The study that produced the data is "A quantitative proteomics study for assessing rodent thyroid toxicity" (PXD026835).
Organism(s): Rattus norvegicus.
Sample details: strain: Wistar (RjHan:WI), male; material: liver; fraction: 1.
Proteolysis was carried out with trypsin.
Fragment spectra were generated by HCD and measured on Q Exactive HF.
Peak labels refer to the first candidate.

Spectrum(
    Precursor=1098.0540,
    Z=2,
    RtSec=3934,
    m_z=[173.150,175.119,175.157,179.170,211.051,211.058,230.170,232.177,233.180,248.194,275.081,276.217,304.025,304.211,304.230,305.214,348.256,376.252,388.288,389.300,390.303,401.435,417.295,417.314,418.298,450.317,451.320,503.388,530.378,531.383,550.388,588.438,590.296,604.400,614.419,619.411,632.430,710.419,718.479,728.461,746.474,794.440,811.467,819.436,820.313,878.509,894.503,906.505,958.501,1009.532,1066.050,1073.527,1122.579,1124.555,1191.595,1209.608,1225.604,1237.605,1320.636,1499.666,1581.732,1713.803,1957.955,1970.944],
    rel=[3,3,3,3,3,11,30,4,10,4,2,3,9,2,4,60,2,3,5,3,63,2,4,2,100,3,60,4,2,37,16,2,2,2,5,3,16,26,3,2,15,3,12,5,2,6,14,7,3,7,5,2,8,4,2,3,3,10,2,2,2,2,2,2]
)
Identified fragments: 451.320: y1, 550.388: y2, 710.419: y3, 811.467: y4, 958.501: y5, 1073.527: y6, 418.298: b1, 531.383: b2, 632.430: b3, 746.474: b4, 906.505: b5, 1122.579: b7, 1237.605: b8, 794.440: y4-NH3, 894.503: y5-CH4SO, 1009.532: y6-CH4SO, 1124.555: y7-CH4SO, 1225.604: y8-CH4SO, 1713.803: y12-CH4SO, 614.419: b3-H2O, 728.461: b4-H2O, 1320.636: b9-CH4SO, 390.303: a1, 503.388: a2, 718.479: a4, 878.509: a5, 1209.608: a8, 1066.050: prec-CH4SO++, 275.081: internal NC[Carbamidomethyl], 305.214: whole tag
Possible identities:
- [TMTpro]-ILTNC[Carbamidomethyl]TDDM[Oxidation]TC[Carbamidomethyl]VK[TMTpro] | near certain
Molecular formula: C78[13C]14H157N19[15N]4O31S3
Share of listed intensity explained: 77%
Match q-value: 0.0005
From protein: 4-trimethylaminobutyraldehyde dehydrogenase (Aldh9a1, Q9JLJ3)
Location: 377-389
Measured neutral mass: 2194.093 Da
Specificity: one end was not made by the enzyme